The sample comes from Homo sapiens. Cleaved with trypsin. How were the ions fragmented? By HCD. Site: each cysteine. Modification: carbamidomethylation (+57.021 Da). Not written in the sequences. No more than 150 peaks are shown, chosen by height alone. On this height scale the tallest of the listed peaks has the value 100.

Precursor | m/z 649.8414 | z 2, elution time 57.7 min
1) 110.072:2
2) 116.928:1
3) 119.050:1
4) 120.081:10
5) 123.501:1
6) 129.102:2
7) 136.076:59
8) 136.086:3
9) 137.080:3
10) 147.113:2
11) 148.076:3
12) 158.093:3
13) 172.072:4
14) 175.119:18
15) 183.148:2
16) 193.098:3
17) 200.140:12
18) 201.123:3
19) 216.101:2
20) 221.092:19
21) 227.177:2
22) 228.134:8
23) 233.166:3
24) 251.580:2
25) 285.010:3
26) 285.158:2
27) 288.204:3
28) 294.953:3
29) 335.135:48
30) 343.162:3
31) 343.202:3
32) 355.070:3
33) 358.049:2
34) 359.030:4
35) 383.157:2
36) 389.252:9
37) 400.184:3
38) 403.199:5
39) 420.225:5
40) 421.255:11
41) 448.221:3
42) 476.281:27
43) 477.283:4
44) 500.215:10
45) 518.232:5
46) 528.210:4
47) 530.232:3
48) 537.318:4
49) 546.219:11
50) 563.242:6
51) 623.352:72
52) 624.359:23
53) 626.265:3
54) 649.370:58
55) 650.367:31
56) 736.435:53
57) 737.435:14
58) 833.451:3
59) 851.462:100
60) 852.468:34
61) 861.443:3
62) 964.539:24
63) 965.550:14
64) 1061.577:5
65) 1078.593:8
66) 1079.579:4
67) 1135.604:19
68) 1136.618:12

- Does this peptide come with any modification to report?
  Negative.

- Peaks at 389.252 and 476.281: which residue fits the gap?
  gap=87.029; residue=serine (S); residue mass=87.032

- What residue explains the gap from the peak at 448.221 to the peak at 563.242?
  The distance between the peaks is 115.021, which fits the residue mass of aspartate (D), 115.027.

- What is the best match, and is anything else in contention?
  YGNLDIFSTLR, secure, 99%

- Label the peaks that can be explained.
  175.119 y1 | 288.204 y2 | 389.252 y3 | 476.281 y4 | 623.352 y5 | 736.435 y6 | 851.462 y7 | 964.539 y8 | 1078.593 y9 | 1135.604 y10 | 221.092 b2 | 335.135 b3 | 448.221 b4 | 563.242 b5 | 158.093 y1-NH3 | 833.451 y7-H2O | 1061.577 y9-NH3 | 546.219 b5-NH3 | 193.098 a2 | 420.225 a4 | 172.072 internal GN | 200.140 internal NL-CO | 228.134 internal NL | 285.158 internal GNL | 343.162 internal NLD | 400.184 internal GNLD | 120.081 Imm-F | 136.076 Imm-Y | 137.080 Imm-Y iso1 | 477.283 y4 iso1 | 624.359 y5 iso1 | 737.435 y6 iso1 | 852.468 y7 iso1 | 965.550 y8 iso1

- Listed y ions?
  y1, y2, y3, y4, y5, y6, y7, y8, y9 and y10.